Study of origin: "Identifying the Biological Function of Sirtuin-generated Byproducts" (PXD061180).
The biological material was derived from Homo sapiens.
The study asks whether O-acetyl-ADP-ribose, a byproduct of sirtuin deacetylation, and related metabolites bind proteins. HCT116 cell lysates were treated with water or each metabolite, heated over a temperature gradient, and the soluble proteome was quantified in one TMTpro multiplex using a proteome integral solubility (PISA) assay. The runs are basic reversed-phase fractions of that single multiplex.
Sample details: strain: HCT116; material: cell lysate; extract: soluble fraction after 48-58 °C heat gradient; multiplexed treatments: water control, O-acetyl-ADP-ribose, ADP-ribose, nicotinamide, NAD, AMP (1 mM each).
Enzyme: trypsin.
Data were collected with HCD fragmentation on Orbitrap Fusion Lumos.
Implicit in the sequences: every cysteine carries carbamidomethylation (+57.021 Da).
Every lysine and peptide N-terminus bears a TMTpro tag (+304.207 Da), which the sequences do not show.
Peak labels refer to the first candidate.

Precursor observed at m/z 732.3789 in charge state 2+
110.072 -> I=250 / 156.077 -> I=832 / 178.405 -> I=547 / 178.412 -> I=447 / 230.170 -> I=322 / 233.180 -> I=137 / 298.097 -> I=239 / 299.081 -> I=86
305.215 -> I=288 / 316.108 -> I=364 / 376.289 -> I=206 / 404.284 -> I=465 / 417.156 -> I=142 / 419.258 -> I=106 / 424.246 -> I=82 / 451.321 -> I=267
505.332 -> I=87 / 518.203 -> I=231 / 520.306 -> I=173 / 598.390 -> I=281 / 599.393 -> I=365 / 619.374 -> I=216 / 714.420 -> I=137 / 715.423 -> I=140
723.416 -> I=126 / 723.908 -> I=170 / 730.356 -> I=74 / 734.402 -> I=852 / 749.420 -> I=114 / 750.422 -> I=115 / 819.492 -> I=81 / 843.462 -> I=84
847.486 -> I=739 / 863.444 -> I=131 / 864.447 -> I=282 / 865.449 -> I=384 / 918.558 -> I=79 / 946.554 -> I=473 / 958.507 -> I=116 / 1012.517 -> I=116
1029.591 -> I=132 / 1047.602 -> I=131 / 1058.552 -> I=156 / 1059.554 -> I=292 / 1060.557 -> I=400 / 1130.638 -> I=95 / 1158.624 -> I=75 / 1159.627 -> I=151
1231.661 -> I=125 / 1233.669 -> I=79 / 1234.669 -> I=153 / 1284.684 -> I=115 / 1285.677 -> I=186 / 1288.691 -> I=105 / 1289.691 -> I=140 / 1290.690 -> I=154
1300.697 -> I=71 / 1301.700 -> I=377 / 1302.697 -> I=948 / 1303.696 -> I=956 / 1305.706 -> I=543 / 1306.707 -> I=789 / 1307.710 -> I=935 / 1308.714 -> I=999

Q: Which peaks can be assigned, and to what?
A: 734.402 [b4], 156.077 [y1], 847.486 [b5], 946.554 [b6], 316.108 [y2], 305.215 [cleaved tag], 110.072 [imm H], 298.097 [y2-H2O], 518.203 [y4], 619.374 [b3], 520.306 [b2], 417.156 [y3], 1029.591 [b7-H2O], 1047.602 [b7], 419.258 [b1], 1130.638 [b8-H2O], 819.492 [a5], 918.558 [a6], 730.356 [y6]

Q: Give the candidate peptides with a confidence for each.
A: NTVDLVTTCH
Conf.: 99%

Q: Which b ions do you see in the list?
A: b1, b2, b3, b4, b5, b6 and b7.

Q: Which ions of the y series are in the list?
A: y1, y2, y3, y4 and y6.

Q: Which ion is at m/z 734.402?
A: The peak at m/z 734.402 is the ion b4, which here means the first 4 residues (NTVD), charge 1+.

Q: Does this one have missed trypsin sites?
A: No, none.